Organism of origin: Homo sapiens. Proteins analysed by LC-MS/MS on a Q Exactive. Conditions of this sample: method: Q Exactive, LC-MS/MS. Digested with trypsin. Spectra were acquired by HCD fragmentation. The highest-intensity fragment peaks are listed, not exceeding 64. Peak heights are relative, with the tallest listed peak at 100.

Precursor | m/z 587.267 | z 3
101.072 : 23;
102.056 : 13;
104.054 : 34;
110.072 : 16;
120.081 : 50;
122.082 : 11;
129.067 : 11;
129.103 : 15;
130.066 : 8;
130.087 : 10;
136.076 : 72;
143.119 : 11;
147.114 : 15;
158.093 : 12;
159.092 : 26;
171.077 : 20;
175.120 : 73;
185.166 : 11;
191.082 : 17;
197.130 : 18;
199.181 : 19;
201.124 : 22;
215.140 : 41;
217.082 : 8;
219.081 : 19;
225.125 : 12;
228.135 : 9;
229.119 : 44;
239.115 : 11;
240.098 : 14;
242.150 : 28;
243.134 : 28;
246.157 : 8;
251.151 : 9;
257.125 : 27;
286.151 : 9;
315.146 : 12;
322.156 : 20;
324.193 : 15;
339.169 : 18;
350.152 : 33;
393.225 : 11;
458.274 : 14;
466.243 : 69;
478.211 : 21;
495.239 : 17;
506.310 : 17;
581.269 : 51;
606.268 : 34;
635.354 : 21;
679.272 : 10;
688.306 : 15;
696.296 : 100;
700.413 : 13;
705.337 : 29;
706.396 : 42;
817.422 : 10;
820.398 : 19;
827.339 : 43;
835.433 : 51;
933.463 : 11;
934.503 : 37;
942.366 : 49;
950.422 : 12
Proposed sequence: YWQQVIDMN[+0.9840]DYQR [almost certain]
Mods: deamidation on N9 | Molecular formula: C78H110N20O25S | Backbone bonds with an ion: 10 of 12 | Protein match: UDP-glucose 6-dehydrogenase (UGDH, O60701) | Protein positions: 299-311 | Organism: Homo sapiens | Order not fixed by the main ion series: Y1-W2, Y11-Q12
Annotation: immonium Q at 101.07; immonium M at 104.05; immonium Y at 136.08; y1-NH3 at 158.09; immonium W at 159.09; y1 at 175.12; internal ID-CO at 201.12; internal QV at 228.14; internal ID at 229.12; internal QQ at 257.13; y2-NH3 at 286.15; internal WQ at 315.15; a2 at 322.16; b2 at 350.15; y3 at 466.24; b3 at 478.21; y4 at 581.27; b4 at 606.27; y5-NH3 at 679.27; b5-NH3 at 688.31; y5 at 696.30; b5 at 705.34; y6 at 827.34; y7 at 942.37